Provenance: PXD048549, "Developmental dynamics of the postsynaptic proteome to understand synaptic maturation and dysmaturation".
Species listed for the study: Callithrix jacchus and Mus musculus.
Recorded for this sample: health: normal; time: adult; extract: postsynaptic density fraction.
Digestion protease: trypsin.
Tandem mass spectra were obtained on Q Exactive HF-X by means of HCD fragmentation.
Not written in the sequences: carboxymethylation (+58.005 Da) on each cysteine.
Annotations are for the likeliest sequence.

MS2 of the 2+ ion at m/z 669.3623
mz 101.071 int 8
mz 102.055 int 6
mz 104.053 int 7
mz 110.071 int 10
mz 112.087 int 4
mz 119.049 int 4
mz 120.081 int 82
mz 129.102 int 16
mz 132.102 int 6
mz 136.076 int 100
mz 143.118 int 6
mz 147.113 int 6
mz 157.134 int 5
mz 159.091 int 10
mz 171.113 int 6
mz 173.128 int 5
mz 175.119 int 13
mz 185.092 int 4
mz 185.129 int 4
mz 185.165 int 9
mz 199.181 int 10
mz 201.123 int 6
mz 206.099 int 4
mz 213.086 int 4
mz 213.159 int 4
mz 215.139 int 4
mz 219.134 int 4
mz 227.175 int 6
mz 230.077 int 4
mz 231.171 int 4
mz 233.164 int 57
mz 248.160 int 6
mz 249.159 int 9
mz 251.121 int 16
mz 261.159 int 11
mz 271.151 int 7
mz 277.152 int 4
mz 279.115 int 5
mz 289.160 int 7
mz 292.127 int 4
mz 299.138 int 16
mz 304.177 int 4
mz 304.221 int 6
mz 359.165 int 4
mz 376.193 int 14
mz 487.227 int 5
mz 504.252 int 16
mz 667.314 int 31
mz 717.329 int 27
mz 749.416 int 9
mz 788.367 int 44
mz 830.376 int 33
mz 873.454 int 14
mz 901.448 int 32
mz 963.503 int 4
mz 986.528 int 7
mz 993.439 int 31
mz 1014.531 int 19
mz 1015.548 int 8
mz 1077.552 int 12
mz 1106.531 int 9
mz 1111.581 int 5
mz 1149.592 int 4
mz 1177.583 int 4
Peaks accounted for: 147.113 -> y1 | 248.160 -> y2 | 749.416 -> y6 | 963.503 -> y8 | 1077.552 -> y9 | 261.159 -> b2 | 129.102 -> y1-H2O | 233.164 -> a2 | 120.081 -> imm F | 159.091 -> imm W
Candidate: FINDVTTWLTK
Confidence: 90%
Mods: none
Share of listed intensity explained: 25%
Cleavages seen: 5 of 10
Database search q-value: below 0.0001
Taxon: Callithrix jacchus
Neutral mass: 1336.710 Da
Further peaks fit a co-eluting peptide: NRPSFDAILYYYQSGGR [z=3] - 175.119 -> y1 | 271.151 -> b2 | 289.160 -> y3 | 376.193 -> y4 | 504.252 -> y5 | 667.314 -> y6 | 717.329 -> b6 | 788.367 -> b7 | 830.376 -> y7 | 901.448 -> b8 | 993.439 -> y8 | 1014.531 -> b9